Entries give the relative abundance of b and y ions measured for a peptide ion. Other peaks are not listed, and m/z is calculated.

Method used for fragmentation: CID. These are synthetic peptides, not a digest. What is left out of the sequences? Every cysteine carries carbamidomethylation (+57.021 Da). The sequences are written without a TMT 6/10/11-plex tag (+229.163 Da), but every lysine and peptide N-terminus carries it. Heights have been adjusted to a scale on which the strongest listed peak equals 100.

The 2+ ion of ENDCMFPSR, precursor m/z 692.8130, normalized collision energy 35
(262.151,1) y2,(359.204,15) y3,(473.256,7) b2,(506.272,8) y4
(588.283,100) b3,(637.313,5) y5,(748.313,11) b4,(797.343,94) y6
(879.354,22) b5,(912.370,5) y7,(1026.413,50) y8,(1210.507,9) b8

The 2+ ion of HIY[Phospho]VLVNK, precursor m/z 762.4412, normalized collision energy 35
(367.229,31) b1,(376.276,16) y1,(480.313,16) b2,(490.319,39) y2
(589.387,21) y3,(702.471,28) y4,(723.343,100) b3,(801.540,12) y5
(822.411,11) b4,(935.495,21) b5,(1034.564,34) b6,(1044.569,26) y6
(1148.607,12) b7,(1157.653,36) y7

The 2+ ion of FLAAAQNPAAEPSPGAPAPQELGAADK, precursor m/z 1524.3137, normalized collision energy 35
(490.323,8) b2,(491.303,2) y2,(561.360,15) b3,(562.340,5) y3
(632.397,21) b4,(633.377,4) y4,(690.398,5) y5,(703.434,14) b5
(803.482,8) y6,(831.493,28) b6,(867.965,2) y16++,(932.525,6) y7
(945.536,58) b7,(1042.588,6) b8,(1052.050,2) y20++,(1060.584,1) y8
(1113.625,13) b9,(1157.636,41) y9,(1184.662,24) b10,(1228.673,2) y10
(1244.137,1) y24++,(1313.705,100) b11,(1325.726,54) y11,(1396.763,9) y12
(1410.758,2) b12,(1453.785,7) y13,(1497.790,15) b13,(1550.838,37) y14
(1637.870,4) y15,(1651.864,3) b15,(1722.901,18) b16,(1734.922,92) y16
(1863.965,10) y17,(1890.991,9) b18,(1935.002,7) y18

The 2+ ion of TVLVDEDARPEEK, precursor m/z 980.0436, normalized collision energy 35
(331.218,6) b1,(376.276,5) y1,(430.286,10) b2,(479.780,10) y6++
(505.318,6) y2,(537.293,1) y7++,(543.370,17) b3,(601.814,9) y8++
(614.840,2) b9++,(642.439,10) b4,(659.328,2) y9++,(727.888,3) b11++
(731.414,22) y4,(757.466,40) b5,(765.404,2) y11++,(792.409,7) b12++
(814.938,3) y12++,(886.508,8) b6,(887.515,6) y5,(958.552,100) y6
(1001.535,60) b7,(1072.572,3) b8,(1073.579,8) y7,(1202.621,26) y8
(1228.673,11) b9,(1317.648,10) y9,(1416.717,7) y10,(1454.769,5) b11
(1529.801,6) y11,(1583.811,5) b12,(1628.869,4) y12

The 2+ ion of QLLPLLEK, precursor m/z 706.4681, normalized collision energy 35
(358.229,18) b1,(376.276,13) y1,(471.313,36) b2,(505.318,8) y2
(584.397,71) b3,(618.402,7) y3,(681.450,1) b4,(731.486,2) y4
(794.534,5) b5,(828.539,100) y5,(907.618,5) b6,(941.623,22) y6
(1036.660,10) b7,(1054.707,20) y7

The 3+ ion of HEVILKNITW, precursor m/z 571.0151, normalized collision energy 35
(205.097,7) y1,(298.174,4) b3++,(306.145,38) y2,(354.716,9) b4++
(367.229,2) b1,(411.258,5) b5++,(419.229,2) y3,(496.272,3) b2
(533.272,5) y4,(589.887,27) b6++,(595.340,7) b3,(646.908,10) b7++
(703.450,100) b8++,(708.424,8) b4,(753.974,39) b9++,(890.530,4) y5
(1003.614,4) y6

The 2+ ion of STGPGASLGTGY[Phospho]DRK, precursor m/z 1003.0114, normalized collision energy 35
(317.202,5) b1,(376.276,20) y1,(418.250,13) b2,(475.271,14) b3
(532.377,100) y2,(572.324,1) b4,(629.346,14) b5,(647.404,5) y3
(688.842,4) y10++,(700.383,27) b6,(717.353,7) y11++,(765.879,14) y12++
(787.415,22) b7,(794.390,9) y13++,(815.377,9) b14++,(844.914,6) y14++
(890.433,4) y4,(900.499,23) b8,(947.455,24) y5,(957.520,16) b9
(1048.503,7) y6,(1058.568,8) b10,(1105.524,19) y7,(1115.589,3) b11
(1218.608,9) y8,(1305.640,18) y9,(1358.619,7) b12,(1376.677,14) y10
(1433.699,10) y11,(1473.646,42) b13,(1530.751,11) y12,(1587.773,8) y13
(1629.747,5) b14,(1688.821,6) y14

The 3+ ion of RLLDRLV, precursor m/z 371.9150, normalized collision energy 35
(193.639,7) b1++,(250.181,4) b2++,(306.723,16) b3++,(308.195,1) y5++
(364.737,100) y6++,(386.271,2) b1,(387.271,40) y3,(502.298,21) y4
(612.439,2) b3,(615.382,3) y5,(728.466,2) y6

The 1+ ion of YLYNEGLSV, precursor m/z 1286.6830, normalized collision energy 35
(393.234,7) b1,(506.318,17) b2,(669.381,23) b3,(783.424,27) b4
(894.457,2) y8,(912.466,59) b5,(969.488,48) b6,(1082.572,100) b7
(1169.604,56) b8

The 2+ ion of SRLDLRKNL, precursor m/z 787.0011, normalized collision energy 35
(436.798,1) y5++,(473.303,5) b2,(586.387,3) b3,(603.403,11) y3
(628.904,6) y8++,(664.432,7) b7++,(701.414,100) b4,(721.454,61) b8++
(759.504,10) y4,(814.498,1) b5,(872.588,93) y5,(970.600,5) b6
(987.615,4) y6,(1100.699,4) y7

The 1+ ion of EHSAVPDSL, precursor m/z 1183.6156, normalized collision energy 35
(359.213,2) b1,(496.272,7) b2,(583.304,12) b3,(654.341,39) b4
(753.409,100) b5,(825.410,5) y8,(965.489,40) b7,(1052.521,4) b8